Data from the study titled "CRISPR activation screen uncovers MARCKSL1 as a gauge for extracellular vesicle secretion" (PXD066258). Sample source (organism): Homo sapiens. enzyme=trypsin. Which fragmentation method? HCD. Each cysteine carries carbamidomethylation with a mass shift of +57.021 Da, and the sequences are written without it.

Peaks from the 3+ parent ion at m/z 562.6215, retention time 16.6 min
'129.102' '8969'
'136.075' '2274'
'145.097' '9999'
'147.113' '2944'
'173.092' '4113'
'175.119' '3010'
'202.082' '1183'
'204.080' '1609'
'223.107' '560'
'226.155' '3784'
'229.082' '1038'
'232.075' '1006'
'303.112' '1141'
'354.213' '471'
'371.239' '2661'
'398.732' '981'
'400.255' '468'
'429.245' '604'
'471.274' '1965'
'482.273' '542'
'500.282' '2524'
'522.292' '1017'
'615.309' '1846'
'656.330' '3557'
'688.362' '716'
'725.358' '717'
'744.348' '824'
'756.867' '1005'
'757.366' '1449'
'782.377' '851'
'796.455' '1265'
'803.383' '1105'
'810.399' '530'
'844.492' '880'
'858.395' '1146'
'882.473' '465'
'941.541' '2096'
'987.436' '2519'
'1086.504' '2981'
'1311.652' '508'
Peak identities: 147.11 [y1 +K] | 844.49 [y7] | 941.54 [y8 +P] | 471.27 [y8^2+] | 232.08 [b2 +CA] | 303.11 [b3 +A] | 129.10 [y1-H2O] | 204.08 [a2]
Shortlist:
- CAAVDVEPPSKQKEK, 0.90
Chemical formula: C71H120N20O25S | Error: -1.6 ppm | Matched intensity: 27% | Cleavages seen: 5 of 14 | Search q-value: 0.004 | Taxon: Homo sapiens | Precursor neutral mass: 1684.843 Da